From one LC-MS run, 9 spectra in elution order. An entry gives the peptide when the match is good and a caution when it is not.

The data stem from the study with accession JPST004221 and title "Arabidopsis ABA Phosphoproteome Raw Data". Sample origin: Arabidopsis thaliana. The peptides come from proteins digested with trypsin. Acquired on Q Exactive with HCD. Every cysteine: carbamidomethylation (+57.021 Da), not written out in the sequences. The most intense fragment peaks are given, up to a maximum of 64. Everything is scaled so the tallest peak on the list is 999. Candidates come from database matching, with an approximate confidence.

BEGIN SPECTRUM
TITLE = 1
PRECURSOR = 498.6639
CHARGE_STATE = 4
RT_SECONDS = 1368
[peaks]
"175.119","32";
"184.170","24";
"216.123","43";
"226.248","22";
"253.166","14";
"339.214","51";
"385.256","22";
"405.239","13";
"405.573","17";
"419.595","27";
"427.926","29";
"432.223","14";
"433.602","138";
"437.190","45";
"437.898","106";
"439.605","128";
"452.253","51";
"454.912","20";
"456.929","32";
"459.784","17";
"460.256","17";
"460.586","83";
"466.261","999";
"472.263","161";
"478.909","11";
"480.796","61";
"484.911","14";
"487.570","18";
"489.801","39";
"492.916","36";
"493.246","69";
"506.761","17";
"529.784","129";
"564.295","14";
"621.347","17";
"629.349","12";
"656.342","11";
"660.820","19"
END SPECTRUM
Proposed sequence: not identified

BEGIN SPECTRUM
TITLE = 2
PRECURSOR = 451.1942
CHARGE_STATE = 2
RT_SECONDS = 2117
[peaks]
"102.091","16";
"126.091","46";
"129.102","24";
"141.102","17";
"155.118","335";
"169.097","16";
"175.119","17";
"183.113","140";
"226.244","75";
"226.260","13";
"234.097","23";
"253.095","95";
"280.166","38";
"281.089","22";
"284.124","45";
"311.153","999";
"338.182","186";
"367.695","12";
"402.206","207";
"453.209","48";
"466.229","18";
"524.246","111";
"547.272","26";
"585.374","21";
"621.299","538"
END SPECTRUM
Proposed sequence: S[Phospho]LPADYR
P(correct): 98%
Runners-up: n/a
Elemental formula: C36H57N10O15P
Calculated monoisotopic mass: 900.3742 Da
Annotated peaks:
y1+: 175.119
y2+: 338.182
y3+: 453.209
y4+: 524.246
y5+: 621.299
y5++: 311.153
y6++: 367.695
b2+: 281.089
b2-H3PO4+: 183.113
b3-H3PO4+: 280.166
b5-H3PO4+: 466.229
a2+: 253.095
prec-H3PO4++: 402.206
PA-CO internal: 141.102
PA internal: 169.097
PAD internal: 284.124

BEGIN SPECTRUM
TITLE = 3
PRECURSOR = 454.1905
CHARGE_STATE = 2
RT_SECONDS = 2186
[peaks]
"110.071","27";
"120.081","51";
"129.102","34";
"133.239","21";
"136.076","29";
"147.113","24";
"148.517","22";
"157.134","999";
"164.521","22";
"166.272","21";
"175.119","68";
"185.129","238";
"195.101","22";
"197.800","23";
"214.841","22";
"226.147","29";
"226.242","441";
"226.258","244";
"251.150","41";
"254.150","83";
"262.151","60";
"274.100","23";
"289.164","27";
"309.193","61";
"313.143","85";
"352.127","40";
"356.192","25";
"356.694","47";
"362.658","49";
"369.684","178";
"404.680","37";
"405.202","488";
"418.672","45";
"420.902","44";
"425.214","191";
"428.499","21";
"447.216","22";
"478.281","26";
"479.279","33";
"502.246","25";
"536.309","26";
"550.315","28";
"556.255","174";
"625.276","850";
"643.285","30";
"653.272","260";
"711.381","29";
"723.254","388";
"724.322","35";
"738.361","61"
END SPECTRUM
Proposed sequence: AIS[Phospho]MYSR
P(correct): 95%
Runners-up: n/a
Elemental formula: C35H59N10O14PS
Calculated monoisotopic mass: 906.3671 Da
Annotated peaks:
y1+: 175.119
y2+: 262.151
y3+: 425.214
y4+: 556.255
y5+: 723.254
y6++: 418.672
b2+: 185.129
b3+: 352.127
y5-H3PO4+: 625.276
y5-H3PO4++: 313.143
y6-H3PO4+: 738.361
y6-H3PO4++: 369.684
b3-H3PO4+: 254.150
a2+: 157.134
prec-H3PO4++: 405.202
imm Y: 136.076

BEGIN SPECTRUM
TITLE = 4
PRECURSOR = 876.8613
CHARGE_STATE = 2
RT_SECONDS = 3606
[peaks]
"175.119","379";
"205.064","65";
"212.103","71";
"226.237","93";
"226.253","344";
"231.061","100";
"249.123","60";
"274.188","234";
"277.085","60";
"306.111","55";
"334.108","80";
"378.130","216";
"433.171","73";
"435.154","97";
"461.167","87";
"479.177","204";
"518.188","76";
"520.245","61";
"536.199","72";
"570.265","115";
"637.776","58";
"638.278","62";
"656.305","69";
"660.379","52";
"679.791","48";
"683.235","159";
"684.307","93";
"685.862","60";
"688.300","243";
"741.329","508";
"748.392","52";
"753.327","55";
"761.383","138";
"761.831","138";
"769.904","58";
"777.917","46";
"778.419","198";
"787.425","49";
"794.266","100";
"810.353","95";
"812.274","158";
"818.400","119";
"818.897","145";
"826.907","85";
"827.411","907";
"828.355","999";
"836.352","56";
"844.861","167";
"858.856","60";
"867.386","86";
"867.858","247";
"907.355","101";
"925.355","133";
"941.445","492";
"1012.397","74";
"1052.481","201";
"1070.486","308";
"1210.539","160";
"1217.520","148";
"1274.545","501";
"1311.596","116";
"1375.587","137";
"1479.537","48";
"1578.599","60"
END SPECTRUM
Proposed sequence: not identified

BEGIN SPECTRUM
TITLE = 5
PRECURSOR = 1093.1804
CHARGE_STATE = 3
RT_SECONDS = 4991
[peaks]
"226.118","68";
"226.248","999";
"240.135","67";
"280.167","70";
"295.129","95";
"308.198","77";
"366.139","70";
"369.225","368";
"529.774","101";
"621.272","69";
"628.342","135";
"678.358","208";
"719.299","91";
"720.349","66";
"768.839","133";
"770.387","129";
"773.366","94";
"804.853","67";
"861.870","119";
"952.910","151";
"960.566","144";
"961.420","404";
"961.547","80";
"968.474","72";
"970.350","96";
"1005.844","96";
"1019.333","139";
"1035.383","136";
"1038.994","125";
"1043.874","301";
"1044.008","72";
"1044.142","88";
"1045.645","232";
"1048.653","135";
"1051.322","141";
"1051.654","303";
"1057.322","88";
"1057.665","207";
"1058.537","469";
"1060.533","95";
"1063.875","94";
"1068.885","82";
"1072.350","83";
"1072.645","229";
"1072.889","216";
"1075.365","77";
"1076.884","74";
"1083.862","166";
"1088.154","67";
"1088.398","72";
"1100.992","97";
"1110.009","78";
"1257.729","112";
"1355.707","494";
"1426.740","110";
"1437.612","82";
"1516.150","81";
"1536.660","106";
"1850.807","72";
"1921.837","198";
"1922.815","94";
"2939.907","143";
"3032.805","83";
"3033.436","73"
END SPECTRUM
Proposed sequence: unknown

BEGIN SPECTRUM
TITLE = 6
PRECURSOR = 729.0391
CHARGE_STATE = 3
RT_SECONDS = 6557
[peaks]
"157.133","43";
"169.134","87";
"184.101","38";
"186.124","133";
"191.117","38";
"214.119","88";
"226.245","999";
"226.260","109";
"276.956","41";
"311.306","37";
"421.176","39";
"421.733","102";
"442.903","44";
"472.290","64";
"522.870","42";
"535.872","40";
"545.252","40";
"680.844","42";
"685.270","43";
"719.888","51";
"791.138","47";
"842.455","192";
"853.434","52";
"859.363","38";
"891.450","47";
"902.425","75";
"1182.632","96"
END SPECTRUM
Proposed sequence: not identified

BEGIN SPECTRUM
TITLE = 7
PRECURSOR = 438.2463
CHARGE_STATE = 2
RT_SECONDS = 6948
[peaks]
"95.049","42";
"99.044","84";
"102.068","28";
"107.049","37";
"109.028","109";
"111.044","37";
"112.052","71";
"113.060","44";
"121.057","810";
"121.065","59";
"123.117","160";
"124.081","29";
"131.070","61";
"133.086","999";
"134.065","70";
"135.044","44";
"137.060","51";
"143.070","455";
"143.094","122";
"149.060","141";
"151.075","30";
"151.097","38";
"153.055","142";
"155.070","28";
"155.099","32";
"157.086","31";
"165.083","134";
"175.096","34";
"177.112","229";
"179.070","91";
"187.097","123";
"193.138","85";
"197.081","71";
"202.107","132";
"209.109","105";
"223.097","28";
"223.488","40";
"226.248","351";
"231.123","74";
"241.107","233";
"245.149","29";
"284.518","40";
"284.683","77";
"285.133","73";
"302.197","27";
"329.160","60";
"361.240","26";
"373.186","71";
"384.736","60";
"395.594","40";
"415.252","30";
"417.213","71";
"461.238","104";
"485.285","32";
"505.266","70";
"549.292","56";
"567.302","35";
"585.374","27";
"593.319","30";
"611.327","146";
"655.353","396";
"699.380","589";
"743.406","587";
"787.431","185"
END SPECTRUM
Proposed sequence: unknown

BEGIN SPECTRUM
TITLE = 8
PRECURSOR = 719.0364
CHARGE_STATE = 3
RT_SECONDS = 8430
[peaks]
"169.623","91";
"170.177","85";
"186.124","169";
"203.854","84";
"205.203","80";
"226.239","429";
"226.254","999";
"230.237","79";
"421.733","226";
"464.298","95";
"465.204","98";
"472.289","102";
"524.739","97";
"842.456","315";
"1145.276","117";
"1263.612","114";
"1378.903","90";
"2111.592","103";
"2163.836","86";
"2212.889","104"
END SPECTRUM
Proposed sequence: no reliable match

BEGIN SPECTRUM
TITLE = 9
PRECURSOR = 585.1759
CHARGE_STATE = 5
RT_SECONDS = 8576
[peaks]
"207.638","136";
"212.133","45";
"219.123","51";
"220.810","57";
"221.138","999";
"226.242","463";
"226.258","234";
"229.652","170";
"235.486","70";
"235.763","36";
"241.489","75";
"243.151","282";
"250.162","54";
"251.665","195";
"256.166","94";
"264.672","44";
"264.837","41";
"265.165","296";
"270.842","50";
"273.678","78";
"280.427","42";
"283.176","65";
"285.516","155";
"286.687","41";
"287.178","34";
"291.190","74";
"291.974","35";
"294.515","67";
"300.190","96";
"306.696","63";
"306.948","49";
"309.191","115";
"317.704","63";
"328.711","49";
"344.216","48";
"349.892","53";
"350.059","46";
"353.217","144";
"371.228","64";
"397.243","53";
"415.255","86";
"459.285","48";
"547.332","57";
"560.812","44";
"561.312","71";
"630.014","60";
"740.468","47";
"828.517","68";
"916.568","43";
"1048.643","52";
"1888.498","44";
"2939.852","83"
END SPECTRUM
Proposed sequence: no reliable match